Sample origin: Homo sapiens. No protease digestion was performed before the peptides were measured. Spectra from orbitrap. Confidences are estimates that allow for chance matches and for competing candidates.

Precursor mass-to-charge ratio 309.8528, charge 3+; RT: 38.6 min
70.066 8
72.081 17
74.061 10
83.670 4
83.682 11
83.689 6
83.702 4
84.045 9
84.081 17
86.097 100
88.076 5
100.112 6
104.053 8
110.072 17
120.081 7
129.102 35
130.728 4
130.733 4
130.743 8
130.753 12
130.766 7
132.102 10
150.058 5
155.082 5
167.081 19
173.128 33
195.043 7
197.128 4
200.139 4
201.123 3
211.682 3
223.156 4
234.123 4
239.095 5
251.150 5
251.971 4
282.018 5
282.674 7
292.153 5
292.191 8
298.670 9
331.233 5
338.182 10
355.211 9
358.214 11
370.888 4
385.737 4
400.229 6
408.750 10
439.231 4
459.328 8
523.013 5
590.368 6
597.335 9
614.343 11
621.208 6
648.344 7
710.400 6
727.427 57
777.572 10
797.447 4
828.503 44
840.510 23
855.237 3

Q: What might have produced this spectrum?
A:
  SLHMKAKL (prob. 99%)

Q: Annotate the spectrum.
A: 84.081: imm(K-NH3); 86.097: imm(L/I); 104.053: imm(M); 110.072: imm(H); 132.102: y1; 173.128: a2; 200.139: internal KA; 201.123: b2; 223.156: internal LH-CO; 251.150: internal LH; 331.233: y3; 338.182: b3; 459.328: y4; 590.368: y5; 710.400: y6-NH3; 727.427: y6; 840.510: y7

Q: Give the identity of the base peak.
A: m/z 86.097 is labelled imm(L/I), which refers to the immonium ion of leucine or isoleucine.

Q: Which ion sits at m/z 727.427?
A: The peak at m/z 727.427 is the ion y6, which here means the last 6 residues (HMKAKL), charge 1+.

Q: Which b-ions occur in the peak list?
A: b2 and b3.

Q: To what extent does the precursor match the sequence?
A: m/z calculated: 309.8530. Resulting error: -0.6 ppm.